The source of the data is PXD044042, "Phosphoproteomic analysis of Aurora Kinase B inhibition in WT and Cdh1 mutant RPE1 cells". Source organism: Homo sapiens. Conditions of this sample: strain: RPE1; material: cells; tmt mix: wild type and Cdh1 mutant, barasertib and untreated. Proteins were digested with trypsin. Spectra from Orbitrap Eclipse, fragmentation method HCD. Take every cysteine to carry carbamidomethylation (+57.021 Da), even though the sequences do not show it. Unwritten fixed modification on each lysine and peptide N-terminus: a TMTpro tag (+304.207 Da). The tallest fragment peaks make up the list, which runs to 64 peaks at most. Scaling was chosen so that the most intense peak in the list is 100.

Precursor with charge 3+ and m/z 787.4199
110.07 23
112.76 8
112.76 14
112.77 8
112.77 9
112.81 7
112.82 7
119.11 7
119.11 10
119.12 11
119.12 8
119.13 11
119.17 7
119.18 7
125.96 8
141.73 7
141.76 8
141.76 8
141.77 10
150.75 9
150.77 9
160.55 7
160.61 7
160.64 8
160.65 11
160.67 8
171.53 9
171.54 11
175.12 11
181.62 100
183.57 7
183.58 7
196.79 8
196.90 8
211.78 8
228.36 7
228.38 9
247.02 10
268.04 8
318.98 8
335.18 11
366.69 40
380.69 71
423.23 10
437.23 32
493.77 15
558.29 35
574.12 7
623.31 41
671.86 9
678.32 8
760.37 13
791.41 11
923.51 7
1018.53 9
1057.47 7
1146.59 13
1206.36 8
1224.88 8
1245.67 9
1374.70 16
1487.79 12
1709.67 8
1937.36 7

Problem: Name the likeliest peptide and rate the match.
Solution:
- TGCHLLEVQNIITELCR	very strong

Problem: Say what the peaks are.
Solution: {"110.07": "H immonium", "175.12": "y1", "380.69": "b4++", "437.23": "b5++", "493.77": "b6++", "558.29": "b7++", "623.31": "b3", "671.86": "b9++", "678.32": "y5", "760.37": "b4", "791.41": "y6", "1018.53": "y8", "1146.59": "y9", "1245.67": "y10", "1374.70": "y11", "1487.79": "y12"}

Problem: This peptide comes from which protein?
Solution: Rapamycin-insensitive companion of mTOR (RICTOR, Q6R327), residues 891 to 907.

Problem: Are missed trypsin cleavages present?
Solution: No, none.

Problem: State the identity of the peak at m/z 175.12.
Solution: You are looking at y1 at m/z 175.12, which corresponds to the last residue (R), charge 1+.